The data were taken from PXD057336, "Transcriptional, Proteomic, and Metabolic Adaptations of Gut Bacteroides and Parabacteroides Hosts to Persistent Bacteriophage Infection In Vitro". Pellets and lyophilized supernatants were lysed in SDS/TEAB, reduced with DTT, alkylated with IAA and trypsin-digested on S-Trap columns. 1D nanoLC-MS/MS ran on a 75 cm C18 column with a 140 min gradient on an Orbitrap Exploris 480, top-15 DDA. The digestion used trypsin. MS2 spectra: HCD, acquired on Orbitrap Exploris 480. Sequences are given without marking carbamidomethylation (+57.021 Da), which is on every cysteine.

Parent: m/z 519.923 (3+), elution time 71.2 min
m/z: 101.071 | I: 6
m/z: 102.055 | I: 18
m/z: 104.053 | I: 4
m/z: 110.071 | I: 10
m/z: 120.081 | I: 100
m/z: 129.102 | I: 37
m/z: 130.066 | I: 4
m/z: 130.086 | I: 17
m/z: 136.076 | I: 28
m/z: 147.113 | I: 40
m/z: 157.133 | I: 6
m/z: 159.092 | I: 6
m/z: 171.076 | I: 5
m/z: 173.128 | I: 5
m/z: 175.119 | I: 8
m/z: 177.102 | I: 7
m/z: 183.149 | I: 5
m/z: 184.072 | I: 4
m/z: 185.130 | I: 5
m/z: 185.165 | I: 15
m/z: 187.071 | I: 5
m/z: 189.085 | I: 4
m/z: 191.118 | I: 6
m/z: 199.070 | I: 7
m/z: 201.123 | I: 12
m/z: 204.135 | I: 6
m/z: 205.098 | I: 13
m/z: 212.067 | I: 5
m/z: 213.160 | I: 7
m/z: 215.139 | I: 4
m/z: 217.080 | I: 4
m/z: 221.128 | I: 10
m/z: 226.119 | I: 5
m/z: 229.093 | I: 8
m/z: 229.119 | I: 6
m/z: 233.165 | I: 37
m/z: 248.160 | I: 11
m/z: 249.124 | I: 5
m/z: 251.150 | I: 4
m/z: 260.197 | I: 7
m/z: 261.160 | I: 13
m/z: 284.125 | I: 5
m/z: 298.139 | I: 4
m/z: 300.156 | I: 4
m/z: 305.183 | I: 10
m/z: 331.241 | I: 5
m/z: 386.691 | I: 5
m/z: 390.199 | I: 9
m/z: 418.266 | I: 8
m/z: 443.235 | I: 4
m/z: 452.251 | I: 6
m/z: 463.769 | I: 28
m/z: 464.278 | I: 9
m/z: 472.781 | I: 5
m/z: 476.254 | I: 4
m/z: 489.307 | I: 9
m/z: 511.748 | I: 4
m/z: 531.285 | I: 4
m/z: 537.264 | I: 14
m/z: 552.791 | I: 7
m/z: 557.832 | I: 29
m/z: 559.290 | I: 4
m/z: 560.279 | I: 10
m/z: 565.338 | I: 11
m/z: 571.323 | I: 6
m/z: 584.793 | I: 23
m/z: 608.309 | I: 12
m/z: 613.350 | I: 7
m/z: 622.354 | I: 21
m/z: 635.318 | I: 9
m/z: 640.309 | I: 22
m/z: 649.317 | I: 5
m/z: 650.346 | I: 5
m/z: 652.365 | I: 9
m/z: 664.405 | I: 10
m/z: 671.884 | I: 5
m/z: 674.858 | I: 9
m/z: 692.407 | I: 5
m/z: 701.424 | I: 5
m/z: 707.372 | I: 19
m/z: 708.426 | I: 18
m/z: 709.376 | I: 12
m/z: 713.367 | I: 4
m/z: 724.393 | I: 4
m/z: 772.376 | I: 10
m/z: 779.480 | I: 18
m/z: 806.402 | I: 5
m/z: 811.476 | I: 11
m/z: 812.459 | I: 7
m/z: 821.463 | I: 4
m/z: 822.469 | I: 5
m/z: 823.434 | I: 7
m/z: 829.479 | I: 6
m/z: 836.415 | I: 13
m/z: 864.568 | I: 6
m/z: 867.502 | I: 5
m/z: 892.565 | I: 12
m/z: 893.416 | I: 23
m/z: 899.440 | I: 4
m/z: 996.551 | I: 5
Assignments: 147.113 is y_1; 204.135 is y_2; 305.183 is y_3; 418.266 is y_4; 489.307 is y_5; 652.365 is y_6; 823.434 is y_8; 249.124 is b_2; 129.102 is y_1-H2O; 130.086 is y_1-NH3; 201.123 is y_4-NH3++; 806.402 is y_8-NH3; 221.128 is a_2; 102.055 is imm E; 120.081 is imm F; 136.076 is imm Y
Candidate: TFEEEVGNYALTGK
How sure: 0.90
Modifications: none
Formula: C69H104N16O25
Calculated mass: 1556.7359 Da
Matched intensity: 30%
Bond coverage: 8 of 13
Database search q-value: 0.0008
Residues the ladder does not order: T1-F2, E3-V6, G7-N8
Probably mixed in: NNFVIFGTK [z=2] - 229.093 is b_2; 248.160 is y_2; 452.251 is y_4; 565.338 is y_5; 664.405 is y_6; 811.476 is y_7